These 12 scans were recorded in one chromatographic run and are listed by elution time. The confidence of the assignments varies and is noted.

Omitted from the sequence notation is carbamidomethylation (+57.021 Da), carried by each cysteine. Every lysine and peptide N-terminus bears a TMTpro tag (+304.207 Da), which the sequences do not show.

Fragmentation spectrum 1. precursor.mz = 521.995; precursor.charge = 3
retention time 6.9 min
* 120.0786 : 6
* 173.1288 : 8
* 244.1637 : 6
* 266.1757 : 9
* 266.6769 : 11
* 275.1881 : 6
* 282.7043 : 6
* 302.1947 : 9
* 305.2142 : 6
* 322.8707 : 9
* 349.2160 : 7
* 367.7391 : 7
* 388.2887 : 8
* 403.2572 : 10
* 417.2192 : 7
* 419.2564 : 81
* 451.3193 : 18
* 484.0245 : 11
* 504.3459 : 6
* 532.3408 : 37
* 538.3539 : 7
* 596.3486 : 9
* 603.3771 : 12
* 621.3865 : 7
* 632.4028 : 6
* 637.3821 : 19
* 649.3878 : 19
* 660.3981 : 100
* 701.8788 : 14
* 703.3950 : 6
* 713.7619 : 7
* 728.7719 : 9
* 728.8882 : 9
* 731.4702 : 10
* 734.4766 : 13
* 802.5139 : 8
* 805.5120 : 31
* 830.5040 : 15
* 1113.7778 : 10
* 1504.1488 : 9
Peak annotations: 451.3193 y_1 +K | 538.3539 y_2 +S | 621.3865 y_3 +T(-h2o) | 734.4766 y_4 +L | 367.7391 y_4²⁺ | 805.5120 y_5 +A | 403.2572 y_5²⁺ | 419.2564 b_1 +N | 532.3408 b_2 +L | 660.3981 b_3 +Q | 830.5040 b_5 +VA | 603.3771 y_3-H2O | 302.1947 y_3-H2O²⁺ | 504.3459 a_2 | 632.4028 a_3 | 802.5139 a_5 | 305.2142 cleaved tag
Best match: NLQVALT(-h2o)SK
Chance of being right: 0.85
Mods: dehydration on T7 | Molecular formula: C58[13C]14H124N14[15N]4O19 | Order taken from the database: none

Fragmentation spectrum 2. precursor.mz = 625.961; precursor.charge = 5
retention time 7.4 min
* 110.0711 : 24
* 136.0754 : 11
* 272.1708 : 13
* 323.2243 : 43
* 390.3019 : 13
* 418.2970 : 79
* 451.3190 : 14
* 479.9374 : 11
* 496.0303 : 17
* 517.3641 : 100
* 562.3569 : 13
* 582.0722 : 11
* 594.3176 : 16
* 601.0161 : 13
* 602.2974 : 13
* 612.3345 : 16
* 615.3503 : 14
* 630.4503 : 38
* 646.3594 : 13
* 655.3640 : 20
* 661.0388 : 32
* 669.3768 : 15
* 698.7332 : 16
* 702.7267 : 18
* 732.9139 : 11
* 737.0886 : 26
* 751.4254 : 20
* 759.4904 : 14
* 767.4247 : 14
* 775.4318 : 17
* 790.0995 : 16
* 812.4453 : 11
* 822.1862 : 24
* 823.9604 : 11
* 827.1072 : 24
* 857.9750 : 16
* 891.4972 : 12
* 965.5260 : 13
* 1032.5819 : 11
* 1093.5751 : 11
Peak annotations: 451.3190 y_1 +K | 669.3768 y_9²⁺ | 767.4247 y_11²⁺ +PV | 823.9604 y_12²⁺ +L | 517.3641 b_2 +VI | 562.3569 y_2-NH3 | 612.3345 y_8-NH3²⁺ | 110.0711 imm. H
Best match: VIPSQEHLNGPLPVPFTNGEIQK via the M+3 peak
Chance of being right: 0.35
Next best: VIPSQEHLN(deam)GPLPVPFTNGEIQK via the M+2 peak 0.05

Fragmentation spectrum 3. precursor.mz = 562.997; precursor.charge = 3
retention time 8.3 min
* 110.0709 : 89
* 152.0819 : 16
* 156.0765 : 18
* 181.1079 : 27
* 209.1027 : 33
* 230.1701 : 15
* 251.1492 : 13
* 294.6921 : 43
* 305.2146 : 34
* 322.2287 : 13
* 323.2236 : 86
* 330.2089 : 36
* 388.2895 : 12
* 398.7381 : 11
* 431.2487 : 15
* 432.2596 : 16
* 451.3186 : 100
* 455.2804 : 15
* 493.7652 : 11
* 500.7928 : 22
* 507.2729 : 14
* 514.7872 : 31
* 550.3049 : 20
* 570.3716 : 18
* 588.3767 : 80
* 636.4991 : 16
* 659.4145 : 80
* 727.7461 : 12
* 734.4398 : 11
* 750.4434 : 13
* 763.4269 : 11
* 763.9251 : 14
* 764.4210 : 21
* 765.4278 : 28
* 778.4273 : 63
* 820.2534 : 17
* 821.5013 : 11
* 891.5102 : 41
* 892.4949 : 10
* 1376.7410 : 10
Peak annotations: 451.3186 y_1 +K | 588.3767 y_2 +H | 294.6921 y_2²⁺ | 659.4145 y_3 +A | 330.2089 y_3²⁺ | 398.7381 y_4²⁺ +H | 455.2804 y_5²⁺ +L | 778.4273 b_5 | 891.5102 b_6 +L | 514.7872 b_7²⁺ +H | 550.3049 b_8²⁺ +A | 181.1079 int HA-CO | 209.1027 int HA | 251.1492 int LH | 110.0709 imm. H | 305.2146 cleaved tag
Best match: SALSDLHAHK
Chance of being right: 0.99
Mods: only the fixed ones | Molecular formula: C62[13C]14H125N17[15N]4O21 | Order taken from the database: S1-D5

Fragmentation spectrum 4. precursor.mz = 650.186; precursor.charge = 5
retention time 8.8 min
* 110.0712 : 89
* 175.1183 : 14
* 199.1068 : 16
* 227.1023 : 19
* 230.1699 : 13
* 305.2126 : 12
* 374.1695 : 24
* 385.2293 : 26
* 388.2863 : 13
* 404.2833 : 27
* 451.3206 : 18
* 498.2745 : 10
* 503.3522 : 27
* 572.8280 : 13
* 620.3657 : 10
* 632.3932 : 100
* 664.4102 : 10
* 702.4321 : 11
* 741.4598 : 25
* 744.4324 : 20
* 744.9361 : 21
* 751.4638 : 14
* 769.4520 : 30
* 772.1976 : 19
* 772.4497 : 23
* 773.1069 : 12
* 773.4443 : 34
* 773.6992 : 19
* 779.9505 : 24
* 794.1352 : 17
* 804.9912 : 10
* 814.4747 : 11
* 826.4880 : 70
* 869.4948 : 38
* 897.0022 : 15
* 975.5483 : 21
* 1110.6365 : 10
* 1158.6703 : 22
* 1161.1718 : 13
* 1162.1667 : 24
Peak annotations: 175.1183 y_1 +R | 772.4497 y_6 | 869.4948 y_7 +P | 744.4324 y_10²⁺ +GKE | 779.9505 y_11²⁺ +A | 664.4102 y_12³⁺ +K | 794.1352 y_15³⁺ +EFL | 826.4880 y_16³⁺ +P | 404.2833 b_1 +V | 503.3522 b_2 +V | 632.3932 b_3 +E | 769.4520 b_4 +H | 385.2293 b_4²⁺ | 498.2745 b_6²⁺ +PE | 741.4598 a_4 | 199.1068 int PE-CO | 227.1023 int PE | 374.1695 int PEF | 110.0712 imm. H | 305.2126 cleaved tag | 744.9361 y_10²⁺ 13C
Best match: VVEHPEFLKAGKEPGLQIWR via the M+1 peak
Chance of being right: 0.99
Mods: only the fixed ones | Molecular formula: C133[13C]21H244N32[15N]6O37 | Order taken from the database: F7-L8, G11-E13, G15-W19

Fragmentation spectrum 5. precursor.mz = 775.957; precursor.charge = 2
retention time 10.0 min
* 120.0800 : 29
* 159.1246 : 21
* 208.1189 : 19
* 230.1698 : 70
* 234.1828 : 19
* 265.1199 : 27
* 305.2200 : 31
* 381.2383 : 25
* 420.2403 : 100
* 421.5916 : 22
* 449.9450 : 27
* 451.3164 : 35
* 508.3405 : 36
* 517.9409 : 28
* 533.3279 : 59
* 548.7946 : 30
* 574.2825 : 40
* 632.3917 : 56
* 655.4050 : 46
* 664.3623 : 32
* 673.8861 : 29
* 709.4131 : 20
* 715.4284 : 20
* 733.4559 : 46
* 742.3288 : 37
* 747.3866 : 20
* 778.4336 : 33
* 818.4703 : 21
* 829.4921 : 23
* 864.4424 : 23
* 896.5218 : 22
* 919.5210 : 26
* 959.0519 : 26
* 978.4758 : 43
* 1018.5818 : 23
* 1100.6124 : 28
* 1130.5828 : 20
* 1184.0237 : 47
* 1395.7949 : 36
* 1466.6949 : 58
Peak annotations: 451.3164 y_1 +K | 508.3405 y_2 +G | 655.4050 y_3 +F | 818.4703 y_4 +Y | 919.5210 y_5 +T | 1018.5818 y_6 +V | 420.2403 b_1 +D | 533.3279 b_2 +L | 632.3917 b_3 +V | 733.4559 b_4 +T | 896.5218 b_5 +Y | 1100.6124 b_7 +FG | 715.4284 b_4-H2O | 265.1199 int TY | 120.0800 imm. F
Best match: DLVTYFGK
Chance of being right: 0.99
Mods: only the fixed ones | Molecular formula: C61[13C]14H117N11[15N]4O19 | Order taken from the database: none

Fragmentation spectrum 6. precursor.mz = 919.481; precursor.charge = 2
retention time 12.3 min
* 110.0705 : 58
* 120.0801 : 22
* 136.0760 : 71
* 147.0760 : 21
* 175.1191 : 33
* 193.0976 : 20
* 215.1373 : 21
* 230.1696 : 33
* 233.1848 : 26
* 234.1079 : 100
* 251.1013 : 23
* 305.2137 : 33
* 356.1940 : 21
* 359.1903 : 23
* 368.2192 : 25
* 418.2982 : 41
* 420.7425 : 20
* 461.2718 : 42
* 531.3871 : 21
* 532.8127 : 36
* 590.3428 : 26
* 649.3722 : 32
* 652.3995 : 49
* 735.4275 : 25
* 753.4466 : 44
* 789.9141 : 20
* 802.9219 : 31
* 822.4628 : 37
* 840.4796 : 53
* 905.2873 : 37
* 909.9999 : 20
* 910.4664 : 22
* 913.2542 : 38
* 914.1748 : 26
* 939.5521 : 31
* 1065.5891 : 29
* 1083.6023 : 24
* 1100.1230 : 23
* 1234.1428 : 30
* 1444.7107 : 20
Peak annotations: 147.0760 y_1 +Q | 234.1079 y_2 +S | 418.2982 b_1 +L | 652.3995 b_3 +SF | 753.4466 b_4 +T | 840.4796 b_5 +S | 939.5521 b_6 +V | 1083.6023 b_8 +GS | 822.4628 b_5-H2O | 1065.5891 b_8-H2O | 910.4664 precursor-H2O²⁺ | 215.1373 int IT | 251.1013 int YS | 359.1903 int GSIT | 120.0801 imm. F | 136.0760 imm. Y | 305.2137 cleaved tag
Best match: LSFTSVGSITSGYSQ
Chance of being right: 0.99
Mods: only the fixed ones | Molecular formula: C75[13C]7H129N17[15N]2O28 | Order taken from the database: S2-F3, G7-S8, I9-Y13

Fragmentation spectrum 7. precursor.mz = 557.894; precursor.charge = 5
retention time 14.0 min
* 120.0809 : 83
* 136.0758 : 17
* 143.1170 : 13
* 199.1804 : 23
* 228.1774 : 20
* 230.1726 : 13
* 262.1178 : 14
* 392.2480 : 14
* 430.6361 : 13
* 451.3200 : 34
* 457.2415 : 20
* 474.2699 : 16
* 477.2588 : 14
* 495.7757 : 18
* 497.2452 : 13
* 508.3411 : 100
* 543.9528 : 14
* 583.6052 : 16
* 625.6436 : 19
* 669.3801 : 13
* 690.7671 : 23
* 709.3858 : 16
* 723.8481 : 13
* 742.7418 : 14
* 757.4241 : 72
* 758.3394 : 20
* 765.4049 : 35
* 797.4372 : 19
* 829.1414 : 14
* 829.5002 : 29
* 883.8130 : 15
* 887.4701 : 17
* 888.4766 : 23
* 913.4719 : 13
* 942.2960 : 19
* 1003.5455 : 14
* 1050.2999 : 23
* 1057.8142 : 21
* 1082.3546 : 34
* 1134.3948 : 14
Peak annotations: 451.3200 y_1 +K | 508.3411 y_2 +G | 669.3801 y_10²⁺ | 392.2480 b_1 +S | 765.4049 b_5 | 120.0809 imm. F
Best match: STSQGFCFNILCVGETGIGK via the M+2 peak
Chance of being right: 0.80

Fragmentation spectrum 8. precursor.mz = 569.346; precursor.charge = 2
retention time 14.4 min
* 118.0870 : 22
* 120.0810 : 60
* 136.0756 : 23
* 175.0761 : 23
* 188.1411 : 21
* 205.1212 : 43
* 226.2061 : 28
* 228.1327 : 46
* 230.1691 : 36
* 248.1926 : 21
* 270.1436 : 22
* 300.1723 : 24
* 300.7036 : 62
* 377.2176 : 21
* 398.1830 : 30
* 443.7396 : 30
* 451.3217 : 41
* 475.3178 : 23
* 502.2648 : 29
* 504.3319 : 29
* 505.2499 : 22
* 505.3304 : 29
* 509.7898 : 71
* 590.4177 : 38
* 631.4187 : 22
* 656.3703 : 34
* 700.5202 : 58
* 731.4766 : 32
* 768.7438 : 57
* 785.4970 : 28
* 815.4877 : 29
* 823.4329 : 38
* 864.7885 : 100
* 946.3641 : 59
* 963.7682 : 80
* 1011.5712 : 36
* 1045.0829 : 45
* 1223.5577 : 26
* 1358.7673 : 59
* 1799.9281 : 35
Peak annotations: 118.0870 y_1 +V | 205.1212 y_2 +S | 505.3304 b_2 +IS | 502.2648 y_5-H2O | 590.4177 a_3 | 120.0810 imm. F
Best match: ISIPAFSV
Chance of being right: 0.35

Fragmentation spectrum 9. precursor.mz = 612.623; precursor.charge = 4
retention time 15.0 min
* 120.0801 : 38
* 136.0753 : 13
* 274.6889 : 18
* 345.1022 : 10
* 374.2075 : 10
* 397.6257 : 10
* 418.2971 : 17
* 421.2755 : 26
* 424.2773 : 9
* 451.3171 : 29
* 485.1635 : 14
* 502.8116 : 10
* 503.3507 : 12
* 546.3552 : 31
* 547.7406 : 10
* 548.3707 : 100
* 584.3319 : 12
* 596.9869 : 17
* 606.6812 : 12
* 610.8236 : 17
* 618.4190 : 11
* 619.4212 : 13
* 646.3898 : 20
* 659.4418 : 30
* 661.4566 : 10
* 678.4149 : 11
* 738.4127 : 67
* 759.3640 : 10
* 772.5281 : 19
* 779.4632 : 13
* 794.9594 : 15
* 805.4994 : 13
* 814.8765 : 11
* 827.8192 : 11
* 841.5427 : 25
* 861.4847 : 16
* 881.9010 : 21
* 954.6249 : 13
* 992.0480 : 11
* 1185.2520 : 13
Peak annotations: 451.3171 y_1 +K | 548.3707 y_2 +P | 274.6889 y_2²⁺ | 661.4566 y_3 +L | 738.4127 y_10²⁺ | 794.9594 y_11²⁺ +L | 418.2971 b_1 +L | 546.3552 b_2 +Q | 659.4418 b_3 +I | 772.5281 b_4 +L | 841.5427 b_5-H2O | 954.6249 b_6-H2O | 345.1022 int DND
Best match: LQILSLR(cit)DNDLISLPK
Chance of being right: 0.70
Next best: LQILSLRDN(deam)DLISLPK 0.20

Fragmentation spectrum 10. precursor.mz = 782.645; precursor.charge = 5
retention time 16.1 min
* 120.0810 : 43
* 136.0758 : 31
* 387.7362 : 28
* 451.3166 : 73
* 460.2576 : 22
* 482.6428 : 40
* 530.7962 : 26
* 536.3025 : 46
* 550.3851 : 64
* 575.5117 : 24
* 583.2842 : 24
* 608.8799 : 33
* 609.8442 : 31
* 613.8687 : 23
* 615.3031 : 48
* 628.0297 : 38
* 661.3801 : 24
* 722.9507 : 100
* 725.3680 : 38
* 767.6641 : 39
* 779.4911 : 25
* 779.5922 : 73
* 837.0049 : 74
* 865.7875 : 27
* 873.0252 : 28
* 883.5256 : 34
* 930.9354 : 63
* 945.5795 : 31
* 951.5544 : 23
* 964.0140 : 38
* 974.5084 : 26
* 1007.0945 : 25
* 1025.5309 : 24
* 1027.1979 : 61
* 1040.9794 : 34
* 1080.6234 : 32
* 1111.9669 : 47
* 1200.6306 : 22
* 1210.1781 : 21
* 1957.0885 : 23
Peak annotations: 451.3166 y_1 +K | 550.3851 y_2 +V | 722.9507 b_8²⁺ | 779.4911 b_9²⁺ +L | 837.0049 b_10²⁺ +D | 1080.6234 b_15²⁺ | 608.8799 b_6-H2O²⁺ | 1007.0945 b_14-H2O²⁺ | 1210.1781 b_17-NH3²⁺ | 120.0810 imm. F | 136.0758 imm. Y
Best match: KIPDATPLLDASSLEYLFAQGQYDLVK via the M+1 peak
Chance of being right: 0.60

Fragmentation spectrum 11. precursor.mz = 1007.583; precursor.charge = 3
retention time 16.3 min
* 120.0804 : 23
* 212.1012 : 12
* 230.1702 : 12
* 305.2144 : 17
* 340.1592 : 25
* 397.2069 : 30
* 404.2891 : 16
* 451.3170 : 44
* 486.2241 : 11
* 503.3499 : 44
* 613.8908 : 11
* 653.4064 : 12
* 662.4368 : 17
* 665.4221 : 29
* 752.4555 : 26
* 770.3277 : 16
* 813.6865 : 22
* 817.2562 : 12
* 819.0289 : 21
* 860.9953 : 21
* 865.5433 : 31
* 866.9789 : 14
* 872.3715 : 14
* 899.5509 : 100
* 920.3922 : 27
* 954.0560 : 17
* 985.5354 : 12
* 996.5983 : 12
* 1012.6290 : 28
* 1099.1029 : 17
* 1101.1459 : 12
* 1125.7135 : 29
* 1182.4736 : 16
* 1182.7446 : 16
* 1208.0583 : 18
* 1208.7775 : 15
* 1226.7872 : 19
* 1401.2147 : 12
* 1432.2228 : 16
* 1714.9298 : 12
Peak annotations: 451.3170 y_1 +K | 404.2891 b_1 +V | 503.3499 b_2 +V | 899.5509 b_6 | 1012.6290 b_7 +I | 1125.7135 b_8 +I | 1226.7872 b_9 +T | 1208.7775 b_9-H2O | 397.2069 int PLAD | 120.0804 imm. F | 305.2144 cleaved tag
Best match: VVPLADIITPN(deam)QFEAELLSGRK via the M+1 peak
Chance of being right: 0.55
Next best: VVPLADIITPNQ(deam)FEAELLSGRK via the M+1 peak 0.15

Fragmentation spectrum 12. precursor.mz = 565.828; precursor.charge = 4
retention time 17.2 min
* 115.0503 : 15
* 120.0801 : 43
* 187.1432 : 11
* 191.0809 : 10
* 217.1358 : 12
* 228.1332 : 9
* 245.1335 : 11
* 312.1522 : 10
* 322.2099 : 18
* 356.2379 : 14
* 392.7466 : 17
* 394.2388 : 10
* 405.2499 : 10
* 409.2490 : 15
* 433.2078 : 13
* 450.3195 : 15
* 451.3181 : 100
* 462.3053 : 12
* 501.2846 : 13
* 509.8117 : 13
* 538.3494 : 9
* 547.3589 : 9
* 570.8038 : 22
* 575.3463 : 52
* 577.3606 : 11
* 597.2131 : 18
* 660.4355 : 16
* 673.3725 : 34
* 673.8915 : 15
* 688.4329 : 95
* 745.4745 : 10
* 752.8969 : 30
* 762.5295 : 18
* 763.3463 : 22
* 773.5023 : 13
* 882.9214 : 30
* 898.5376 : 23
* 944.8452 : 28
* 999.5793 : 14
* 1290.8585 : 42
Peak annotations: 451.3181 y_1 +K | 356.2379 y_3²⁺ +FL | 575.3463 b_3 +VGN | 688.4329 b_4 +I | 898.5376 b_6-H2O | 999.5793 b_7-H2O | 547.3589 a_3 | 660.4355 a_4 | 120.0801 imm. F
Best match: VGNIIDTMITDAFLK via the M+1 peak
Chance of being right: 0.70

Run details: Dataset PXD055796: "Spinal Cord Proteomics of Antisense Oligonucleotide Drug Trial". The origin of the sample is Homo sapiens. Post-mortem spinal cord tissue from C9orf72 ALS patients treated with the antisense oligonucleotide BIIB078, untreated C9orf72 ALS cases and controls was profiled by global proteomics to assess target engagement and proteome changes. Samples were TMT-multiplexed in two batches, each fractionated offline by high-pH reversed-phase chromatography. Sample details: run type: fraction series; material: spinal cord tissue; extract: high-pH reversed-phase peptide fraction; fraction: 23. Digestion enzyme: trypsin. Precursors were fragmented using HCD; instrument: Orbitrap Astral.